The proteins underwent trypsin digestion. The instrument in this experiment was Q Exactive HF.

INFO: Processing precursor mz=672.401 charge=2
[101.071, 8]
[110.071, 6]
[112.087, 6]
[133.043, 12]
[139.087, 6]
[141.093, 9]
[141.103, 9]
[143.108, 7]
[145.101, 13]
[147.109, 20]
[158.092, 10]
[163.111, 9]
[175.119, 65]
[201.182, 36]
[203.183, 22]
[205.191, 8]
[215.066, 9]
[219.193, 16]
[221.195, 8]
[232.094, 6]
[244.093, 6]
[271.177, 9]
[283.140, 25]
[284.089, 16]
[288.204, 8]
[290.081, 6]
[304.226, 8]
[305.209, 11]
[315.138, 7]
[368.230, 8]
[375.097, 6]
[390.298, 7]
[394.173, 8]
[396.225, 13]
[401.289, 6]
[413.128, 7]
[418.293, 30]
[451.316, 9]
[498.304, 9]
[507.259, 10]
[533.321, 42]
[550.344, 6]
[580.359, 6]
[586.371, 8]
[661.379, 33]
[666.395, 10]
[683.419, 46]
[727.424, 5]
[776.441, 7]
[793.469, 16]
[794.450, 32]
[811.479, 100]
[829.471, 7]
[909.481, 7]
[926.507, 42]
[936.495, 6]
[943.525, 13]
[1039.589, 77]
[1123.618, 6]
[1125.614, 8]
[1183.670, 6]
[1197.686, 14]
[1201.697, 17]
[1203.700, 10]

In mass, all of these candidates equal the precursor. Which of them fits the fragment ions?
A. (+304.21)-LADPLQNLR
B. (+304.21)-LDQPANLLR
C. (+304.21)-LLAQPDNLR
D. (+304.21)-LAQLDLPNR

Which one? B, (+304.21)-LDQPANLLR. The number of matched b and y ions is 4 for A, 12 for B, 4 for C and 4 for D.

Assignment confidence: confident
Fragment annotation:
ion	m/z
y1	175.12
y2	288.20
y3	401.29
y5	586.37
y6	683.42
y7	811.48
y8	926.51
b1	418.29
b2	533.32
b3	661.38
b5	829.47
b6	943.53
y1-NH3	158.09
y2-NH3	271.18
y4-NH3	498.30
y6-NH3	666.40
y7-NH3	794.45
y8-NH3	909.48
b7-NH3	1039.59
a1	390.30
int. DQ	244.09
int. PAN	283.14
int. PANL	396.23
immonium Q	101.07
immonium R-NH3	112.09